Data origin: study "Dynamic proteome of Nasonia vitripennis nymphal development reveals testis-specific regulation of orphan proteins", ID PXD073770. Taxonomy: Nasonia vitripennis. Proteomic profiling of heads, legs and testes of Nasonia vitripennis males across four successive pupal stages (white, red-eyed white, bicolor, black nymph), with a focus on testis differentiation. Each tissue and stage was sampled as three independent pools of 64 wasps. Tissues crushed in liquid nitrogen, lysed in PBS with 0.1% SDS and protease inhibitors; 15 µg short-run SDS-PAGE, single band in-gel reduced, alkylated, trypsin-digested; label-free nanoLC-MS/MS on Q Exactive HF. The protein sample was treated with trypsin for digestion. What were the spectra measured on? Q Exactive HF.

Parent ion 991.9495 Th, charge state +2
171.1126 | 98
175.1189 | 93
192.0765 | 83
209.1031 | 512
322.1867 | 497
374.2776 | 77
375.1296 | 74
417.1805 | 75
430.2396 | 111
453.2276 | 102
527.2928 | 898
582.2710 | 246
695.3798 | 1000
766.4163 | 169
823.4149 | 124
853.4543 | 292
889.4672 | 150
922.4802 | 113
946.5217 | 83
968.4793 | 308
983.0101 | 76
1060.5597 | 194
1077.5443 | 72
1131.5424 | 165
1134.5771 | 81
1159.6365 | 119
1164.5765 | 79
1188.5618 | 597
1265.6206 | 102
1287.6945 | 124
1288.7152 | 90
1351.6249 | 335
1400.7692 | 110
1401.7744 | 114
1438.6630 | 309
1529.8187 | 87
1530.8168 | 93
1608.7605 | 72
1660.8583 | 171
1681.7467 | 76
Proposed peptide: VAMDQSYGYDSAPAPPASR - 99%
Modified residues: none
Formula: C85H127N23O30S
Theoretical neutral mass: 1981.8840 Da
Precursor mass error: +0.2 ppm
Share of listed intensity explained: 55%
Stretches of unproven order: V1-A2, P13-A14, P16-S18
Marked peaks: 171.1126: b2, 175.1189: y1, 417.1805: b4, 430.2396: y4, 527.2928: y5, 695.3798: y7, 766.4163: y8, 853.4543: y9, 968.4793: y10, 1131.5424: y11, 1188.5618: y12, 1351.6249: y13, 1438.6630: y14, 1681.7467: y16
Likely co-fragmented peptide: AHIMEIQVNGGTIEDKVK, charge 2, m/z 991.52; its peaks: 209.1031: b2, 322.1867: b3, 374.2776: y3, 453.2276: b4, 582.2710: b5, 823.4149: b7, 922.4802: b8, 946.5217: y9, 1060.5597: y10, 1159.6365: y11, 1287.6945: y12, 1400.7692: y13, 1529.8187: y14, 1608.7605: b15, 1660.8583: y15